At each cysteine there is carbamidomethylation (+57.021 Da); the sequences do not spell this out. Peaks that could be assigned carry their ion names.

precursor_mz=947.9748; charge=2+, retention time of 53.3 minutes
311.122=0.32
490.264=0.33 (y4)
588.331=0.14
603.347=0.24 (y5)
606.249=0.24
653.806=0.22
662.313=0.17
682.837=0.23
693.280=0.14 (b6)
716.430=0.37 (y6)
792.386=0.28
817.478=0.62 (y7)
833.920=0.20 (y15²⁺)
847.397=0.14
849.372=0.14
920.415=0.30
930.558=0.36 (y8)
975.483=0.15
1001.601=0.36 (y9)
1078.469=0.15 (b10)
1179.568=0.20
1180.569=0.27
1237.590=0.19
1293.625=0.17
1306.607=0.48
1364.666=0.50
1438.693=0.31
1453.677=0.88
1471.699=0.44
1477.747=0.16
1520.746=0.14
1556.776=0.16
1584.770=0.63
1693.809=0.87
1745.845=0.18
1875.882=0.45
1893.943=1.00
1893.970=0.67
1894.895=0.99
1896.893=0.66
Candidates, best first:
#1 DLFSDDSNALTLINQTK (prob. 99%)
Chemical formula: C81H131N21O31
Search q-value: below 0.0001
Observed mass: 1893.935 Da

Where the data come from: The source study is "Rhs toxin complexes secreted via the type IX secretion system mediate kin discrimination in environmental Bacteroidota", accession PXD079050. The sample was obtained from Chryseobacterium nematophagum. Conditions of this sample: material: culture supernatant (secreted proteins); time: overnight culture; extract: TCA precipitation. enzyme=trypsin. Acquired on timsTOF HT.